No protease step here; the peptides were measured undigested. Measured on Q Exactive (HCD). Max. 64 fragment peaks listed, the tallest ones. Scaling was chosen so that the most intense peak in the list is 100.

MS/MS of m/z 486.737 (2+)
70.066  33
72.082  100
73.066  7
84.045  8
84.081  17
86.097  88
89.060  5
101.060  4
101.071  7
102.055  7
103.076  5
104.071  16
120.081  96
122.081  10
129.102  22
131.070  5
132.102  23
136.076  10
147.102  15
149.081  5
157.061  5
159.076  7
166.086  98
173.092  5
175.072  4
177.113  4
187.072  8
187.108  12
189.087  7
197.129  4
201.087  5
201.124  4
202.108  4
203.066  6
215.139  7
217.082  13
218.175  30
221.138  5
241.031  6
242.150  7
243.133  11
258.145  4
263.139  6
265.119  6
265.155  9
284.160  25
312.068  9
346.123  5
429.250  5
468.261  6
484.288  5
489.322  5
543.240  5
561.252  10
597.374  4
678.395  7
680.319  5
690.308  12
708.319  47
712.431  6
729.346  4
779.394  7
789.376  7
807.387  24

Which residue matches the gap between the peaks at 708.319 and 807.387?
Peak-to-peak difference 99.068; matches valine (V), residue mass 99.068.

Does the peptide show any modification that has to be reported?
No, there is none to report.

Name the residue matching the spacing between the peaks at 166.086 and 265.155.
The observed gap, 99.069, agrees with the residue mass of valine (V), 99.068.

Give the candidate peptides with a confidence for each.
KESESFVF [fairly high, 90%]; else EKSTDFVF [very low, 10%]

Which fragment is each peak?
72.082: imm. V, 166.086: y1, 120.081: imm. F, 708.319: b6, 807.387: b7, 84.081: imm. K-NH3, 217.082: internal ES, 690.308: b6-H2O, 561.252: b5, 265.155: y2, 84.045: imm. E-H2O, 779.394: a7, 189.087: internal ES-CO, 102.055: imm. E, 789.376: b7-H2O, 543.240: b5-H2O, 346.123: internal ESE, 258.145: b2

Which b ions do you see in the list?
b2, b5, b6 and b7.

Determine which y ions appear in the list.
y1 and y2.

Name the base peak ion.
The annotation at m/z 72.082 is imm. V, which stands for the immonium ion of valine.